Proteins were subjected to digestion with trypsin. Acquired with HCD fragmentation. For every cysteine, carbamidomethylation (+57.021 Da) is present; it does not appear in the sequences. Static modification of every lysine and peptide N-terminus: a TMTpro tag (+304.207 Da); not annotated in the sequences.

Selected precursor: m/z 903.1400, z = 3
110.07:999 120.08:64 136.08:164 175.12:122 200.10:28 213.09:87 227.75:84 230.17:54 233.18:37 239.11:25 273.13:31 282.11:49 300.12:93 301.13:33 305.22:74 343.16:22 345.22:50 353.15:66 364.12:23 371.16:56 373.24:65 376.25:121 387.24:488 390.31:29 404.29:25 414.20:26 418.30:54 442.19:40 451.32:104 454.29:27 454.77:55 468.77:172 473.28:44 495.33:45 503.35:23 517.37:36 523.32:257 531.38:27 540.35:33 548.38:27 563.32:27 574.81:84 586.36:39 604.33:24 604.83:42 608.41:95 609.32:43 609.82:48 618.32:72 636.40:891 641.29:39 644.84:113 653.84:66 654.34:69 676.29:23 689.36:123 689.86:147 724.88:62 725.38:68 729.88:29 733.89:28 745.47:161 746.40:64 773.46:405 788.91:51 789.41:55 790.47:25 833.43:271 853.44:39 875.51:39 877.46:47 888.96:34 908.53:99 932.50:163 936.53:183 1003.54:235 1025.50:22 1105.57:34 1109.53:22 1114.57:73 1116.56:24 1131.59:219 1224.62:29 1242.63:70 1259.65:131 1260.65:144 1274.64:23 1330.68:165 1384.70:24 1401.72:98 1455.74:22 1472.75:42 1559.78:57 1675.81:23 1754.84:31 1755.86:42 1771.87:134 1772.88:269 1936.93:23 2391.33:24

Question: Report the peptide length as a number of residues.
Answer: It contains 22 residues.

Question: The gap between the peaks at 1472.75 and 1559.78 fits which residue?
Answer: A gap of 87.03 fits serine (S), residue mass 87.03.

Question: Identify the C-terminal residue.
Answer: Residue: arginine (R).

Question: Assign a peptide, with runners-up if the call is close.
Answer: AFLHYPDSAAAQQAVSCLQGLR, 99%

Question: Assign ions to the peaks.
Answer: 110.07 is immonium H | 120.08 is immonium F | 136.08 is immonium Y | 175.12 is y(1) | 200.10 is internal AQ | 213.09 is internal PD | 273.13 is internal HY-CO | 282.11 is internal PDS-H2O | 300.12 is internal PDS | 301.13 is internal HY | 305.22 is cleaved tag | 345.22 is y(3) | 371.16 is internal PDSA | 376.25 is b(1) | 387.24 is b(4)(2+) | 442.19 is internal PDSAA | 468.77 is b(5)(2+) | 473.28 is y(4) | 495.33 is a(2) | 523.32 is b(2) | 574.81 is b(7)(2+) | 586.36 is y(5) | 608.41 is a(3) | 609.32 is b(8)-H2O(2+) | 609.82 is b(8)-H2O(2+) M+1 | 618.32 is b(8)(2+) | 636.40 is b(3) | 644.84 is b(9)-H2O(2+) | 653.84 is b(9)(2+) | 654.34 is b(9)(2+) M+1 | 689.36 is b(10)(2+) | 689.86 is b(10)(2+) M+1 | 724.88 is b(11)(2+) | 725.38 is b(11)(2+) M+1 | 745.47 is a(4) | 746.40 is y(6) | 773.46 is b(4) | 788.91 is b(12)(2+) | 789.41 is b(12)(2+) M+1 | 833.43 is y(7) | 908.53 is a(5) | 932.50 is y(8) | 936.53 is b(5) | 1003.54 is y(9) | 1114.57 is y(10)-NH3 | 1131.59 is y(10) | 1242.63 is y(11)-NH3 | 1259.65 is y(11) | 1260.65 is y(11) M+1 | 1330.68 is y(12) | 1384.70 is y(13)-NH3 | 1401.72 is y(13) | 1455.74 is y(14)-NH3 | 1472.75 is y(14) | 1559.78 is y(15) | 1754.84 is y(17)-NH3 | 1755.86 is y(17)-NH3 M+1 | 1771.87 is y(17) | 1772.88 is y(17) M+1